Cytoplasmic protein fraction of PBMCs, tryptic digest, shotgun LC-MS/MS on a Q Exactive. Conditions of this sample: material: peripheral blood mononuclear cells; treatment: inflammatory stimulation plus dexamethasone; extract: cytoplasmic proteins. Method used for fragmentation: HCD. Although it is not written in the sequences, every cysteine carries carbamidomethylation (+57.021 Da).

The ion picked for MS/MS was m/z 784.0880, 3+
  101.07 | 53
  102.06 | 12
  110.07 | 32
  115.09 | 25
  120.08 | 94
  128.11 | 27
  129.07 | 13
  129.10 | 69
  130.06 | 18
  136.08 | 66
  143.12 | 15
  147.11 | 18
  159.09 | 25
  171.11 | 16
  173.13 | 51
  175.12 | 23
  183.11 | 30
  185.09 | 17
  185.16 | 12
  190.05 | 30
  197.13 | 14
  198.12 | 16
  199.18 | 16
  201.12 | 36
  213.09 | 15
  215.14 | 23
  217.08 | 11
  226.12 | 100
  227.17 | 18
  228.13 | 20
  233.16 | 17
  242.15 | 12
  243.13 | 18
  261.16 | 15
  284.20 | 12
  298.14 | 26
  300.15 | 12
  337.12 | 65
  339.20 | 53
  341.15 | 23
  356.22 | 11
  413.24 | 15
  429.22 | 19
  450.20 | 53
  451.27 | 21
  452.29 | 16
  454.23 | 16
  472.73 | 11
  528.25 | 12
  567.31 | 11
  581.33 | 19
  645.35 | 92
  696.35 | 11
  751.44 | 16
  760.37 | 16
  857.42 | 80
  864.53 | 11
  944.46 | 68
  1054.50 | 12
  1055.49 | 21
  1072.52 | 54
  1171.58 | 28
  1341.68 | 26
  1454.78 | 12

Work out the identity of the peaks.
451.27 y3 +RLY, 645.35 y5 +GH, 760.37 y6 +D, 857.42 y7 +P, 429.22 y7^2, 944.46 y8 +S, 472.73 y8^2, 1072.52 y9 +Q, 1171.58 y10 +V, 1341.68 y12 +GL, 1454.78 y13 +L, 201.12 b2 +VT, 1054.50 y9-H2O, 1055.49 y9-NH3, 528.25 y9-NH3^2, 183.11 b2-H2O, 298.14 b3-H2O, 173.13 a2, 284.20 internal-LGL, 300.15 internal-ELG, 339.20 internal-PQL, 341.15 internal-DPQ, 356.22 internal-LLE, 413.24 internal-LELG, 452.29 internal-PQLL, 454.23 internal-DPQL, 581.33 internal-PQLLE, 101.07 imm(Q), 102.06 imm(E), 110.07 imm(H), 136.08 imm(Y)

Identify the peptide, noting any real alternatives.
VTDPQLLELGLVQSPDGHRLY
Assignment confidence: 99%

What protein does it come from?
BPI fold-containing family A member 1 (BPIFA1, Q9NP55), residues 110 to 130.

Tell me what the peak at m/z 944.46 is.
You are looking at y8 at m/z 944.46, which corresponds to the last 8 residues (SPDGHRLY), charge 1+.

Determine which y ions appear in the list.
y3, y5, y6, y7, y8, y9, y10, y12 and y13.

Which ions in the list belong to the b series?
b2.